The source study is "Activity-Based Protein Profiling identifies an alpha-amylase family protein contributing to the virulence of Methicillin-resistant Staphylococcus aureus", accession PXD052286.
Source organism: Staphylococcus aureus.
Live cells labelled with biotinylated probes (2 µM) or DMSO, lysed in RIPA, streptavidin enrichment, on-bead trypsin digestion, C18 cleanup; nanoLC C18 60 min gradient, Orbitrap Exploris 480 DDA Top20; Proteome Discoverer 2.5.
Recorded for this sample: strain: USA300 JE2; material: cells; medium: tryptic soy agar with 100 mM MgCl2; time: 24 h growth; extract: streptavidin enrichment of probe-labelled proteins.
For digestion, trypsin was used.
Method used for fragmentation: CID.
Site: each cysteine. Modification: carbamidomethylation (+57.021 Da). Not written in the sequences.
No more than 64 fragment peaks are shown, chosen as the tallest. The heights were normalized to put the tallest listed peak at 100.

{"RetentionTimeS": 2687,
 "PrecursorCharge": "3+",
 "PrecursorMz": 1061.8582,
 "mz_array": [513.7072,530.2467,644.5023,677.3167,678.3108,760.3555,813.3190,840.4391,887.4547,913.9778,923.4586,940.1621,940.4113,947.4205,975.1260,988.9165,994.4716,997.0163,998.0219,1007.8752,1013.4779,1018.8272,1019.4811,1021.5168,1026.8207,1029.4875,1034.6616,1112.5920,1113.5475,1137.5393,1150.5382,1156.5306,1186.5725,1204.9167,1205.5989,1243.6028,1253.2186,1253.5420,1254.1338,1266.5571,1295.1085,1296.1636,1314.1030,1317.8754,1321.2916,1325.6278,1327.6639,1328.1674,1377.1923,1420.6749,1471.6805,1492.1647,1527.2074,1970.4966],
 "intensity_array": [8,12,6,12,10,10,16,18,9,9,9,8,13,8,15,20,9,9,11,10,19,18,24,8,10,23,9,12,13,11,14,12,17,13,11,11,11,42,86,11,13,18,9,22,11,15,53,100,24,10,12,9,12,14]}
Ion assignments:
y9 1029.4875
y21++ 1113.5475
y23++ +IA 1205.5989
y24++ +P 1254.1338
y25++ +F 1327.6639
y26++ +V 1377.1923
b5 530.2467
b6 +F 677.3167
b8 +PI 887.4547
y19-H2O++ 1019.4811
y25++ isotope 1328.1674
Best match: SDVEVFPIALGTNAVGGHNLYPNLDEEQGK
Match confidence: tentative
Precursor neutral mass: 3182.553 Da